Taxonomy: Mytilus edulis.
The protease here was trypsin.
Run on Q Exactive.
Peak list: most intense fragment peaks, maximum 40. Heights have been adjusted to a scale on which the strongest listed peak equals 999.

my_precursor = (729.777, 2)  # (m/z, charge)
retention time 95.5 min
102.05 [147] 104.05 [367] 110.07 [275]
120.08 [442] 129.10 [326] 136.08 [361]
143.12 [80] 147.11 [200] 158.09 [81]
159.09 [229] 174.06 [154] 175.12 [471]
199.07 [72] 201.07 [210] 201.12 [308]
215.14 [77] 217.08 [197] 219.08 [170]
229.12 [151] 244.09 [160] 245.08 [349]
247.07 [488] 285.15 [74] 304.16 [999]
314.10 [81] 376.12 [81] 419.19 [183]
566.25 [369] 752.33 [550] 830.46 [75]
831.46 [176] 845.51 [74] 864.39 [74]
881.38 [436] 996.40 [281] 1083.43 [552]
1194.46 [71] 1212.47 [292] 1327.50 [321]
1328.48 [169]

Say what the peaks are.
immonium E = 102.05; immonium M = 104.05; immonium F = 120.08; y1-NH3 = 158.09; immonium W = 159.09; y1 = 175.12; ES-H2O internal = 199.07; ES internal = 217.08; a2 = 219.08; DE internal = 245.08; b2 = 247.07; y2 = 304.16; b3 = 376.12; y3 = 419.19; y4 = 566.25; y5 = 752.33; y6 = 881.38; y7 = 996.40; y8 = 1083.43; y9-H2O = 1194.46; y9 = 1212.47; y10 = 1327.50

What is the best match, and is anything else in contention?
MDESDEWFDER
Chance of being right: 0.99

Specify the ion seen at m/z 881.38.
The ion at m/z 881.38 is y6, corresponding to the last 6 residues (EWFDER), charge 1+.